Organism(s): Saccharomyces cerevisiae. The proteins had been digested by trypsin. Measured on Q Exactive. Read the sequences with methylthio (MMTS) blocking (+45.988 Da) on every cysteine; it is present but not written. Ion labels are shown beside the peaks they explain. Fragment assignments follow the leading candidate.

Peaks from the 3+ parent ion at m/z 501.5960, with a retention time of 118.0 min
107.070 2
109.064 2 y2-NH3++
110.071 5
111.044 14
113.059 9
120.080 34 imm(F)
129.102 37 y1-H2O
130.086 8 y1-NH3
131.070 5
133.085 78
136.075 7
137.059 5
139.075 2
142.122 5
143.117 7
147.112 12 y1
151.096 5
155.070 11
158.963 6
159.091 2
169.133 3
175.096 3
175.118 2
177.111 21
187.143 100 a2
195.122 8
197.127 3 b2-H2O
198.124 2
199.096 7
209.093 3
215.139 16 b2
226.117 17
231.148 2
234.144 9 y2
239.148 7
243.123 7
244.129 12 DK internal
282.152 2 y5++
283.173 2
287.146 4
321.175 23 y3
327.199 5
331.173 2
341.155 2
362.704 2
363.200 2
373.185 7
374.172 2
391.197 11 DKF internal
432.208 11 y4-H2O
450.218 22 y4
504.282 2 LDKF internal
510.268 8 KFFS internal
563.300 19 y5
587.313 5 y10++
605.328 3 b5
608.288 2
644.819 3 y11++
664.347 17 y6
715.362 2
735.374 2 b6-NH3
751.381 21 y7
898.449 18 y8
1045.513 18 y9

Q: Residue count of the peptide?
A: Number of residues: 13.

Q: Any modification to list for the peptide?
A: No, none to report.

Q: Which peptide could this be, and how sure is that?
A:
* TLDKFFSTIESSK	99%